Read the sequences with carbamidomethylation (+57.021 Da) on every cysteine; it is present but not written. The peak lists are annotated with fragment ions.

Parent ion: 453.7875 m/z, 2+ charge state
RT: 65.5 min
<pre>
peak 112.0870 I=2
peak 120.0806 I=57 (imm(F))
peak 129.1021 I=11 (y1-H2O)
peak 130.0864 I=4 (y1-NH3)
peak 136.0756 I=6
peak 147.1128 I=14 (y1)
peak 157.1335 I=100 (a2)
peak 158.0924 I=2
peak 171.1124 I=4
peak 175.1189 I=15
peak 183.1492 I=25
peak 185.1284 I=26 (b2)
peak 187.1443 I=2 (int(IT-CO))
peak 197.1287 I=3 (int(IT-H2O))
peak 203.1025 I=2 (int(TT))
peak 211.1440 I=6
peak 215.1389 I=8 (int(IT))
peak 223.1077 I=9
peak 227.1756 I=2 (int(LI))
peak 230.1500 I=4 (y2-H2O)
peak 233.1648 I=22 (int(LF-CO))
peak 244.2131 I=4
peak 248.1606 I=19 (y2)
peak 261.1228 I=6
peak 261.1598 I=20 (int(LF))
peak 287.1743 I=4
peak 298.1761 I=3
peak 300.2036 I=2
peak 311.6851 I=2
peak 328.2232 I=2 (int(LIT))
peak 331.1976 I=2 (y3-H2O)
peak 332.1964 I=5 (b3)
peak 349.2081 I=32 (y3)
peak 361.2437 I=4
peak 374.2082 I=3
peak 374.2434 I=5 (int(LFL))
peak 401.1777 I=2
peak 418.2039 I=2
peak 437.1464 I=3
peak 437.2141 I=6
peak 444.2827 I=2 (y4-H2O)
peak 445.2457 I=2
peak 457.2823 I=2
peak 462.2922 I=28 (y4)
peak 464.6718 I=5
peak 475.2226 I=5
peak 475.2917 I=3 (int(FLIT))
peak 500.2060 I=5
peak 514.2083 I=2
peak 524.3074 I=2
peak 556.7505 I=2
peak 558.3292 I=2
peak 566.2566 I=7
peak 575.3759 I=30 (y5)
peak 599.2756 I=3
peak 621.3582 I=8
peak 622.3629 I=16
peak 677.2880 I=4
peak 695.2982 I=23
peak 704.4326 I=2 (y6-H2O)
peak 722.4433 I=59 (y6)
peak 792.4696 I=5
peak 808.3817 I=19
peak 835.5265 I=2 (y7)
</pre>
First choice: ALFLITTK [99%]
Modified residues: none; Elemental formula: C44H75N9O11; Precursor error: +2.0 ppm; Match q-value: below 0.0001; Precursor neutral mass: 905.560 Da; Order not shown by the fragments: none

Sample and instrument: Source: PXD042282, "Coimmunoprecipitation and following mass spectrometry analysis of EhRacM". Sample origin: Entamoeba histolytica HM-1:IMSS. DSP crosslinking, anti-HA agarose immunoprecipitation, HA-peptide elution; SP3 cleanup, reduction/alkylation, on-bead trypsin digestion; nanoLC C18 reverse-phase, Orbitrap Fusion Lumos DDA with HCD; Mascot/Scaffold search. The sample: strain: HM-1:IMSS; material: trophozoites; genotype: HA-EhRacM overexpression; treatment: DSP crosslinking; medium: BIS medium; extract: anti-HA co-immunoprecipitation eluate. Enzyme used for proteolysis: trypsin. Mass spectrometer used: Orbitrap Fusion Lumos.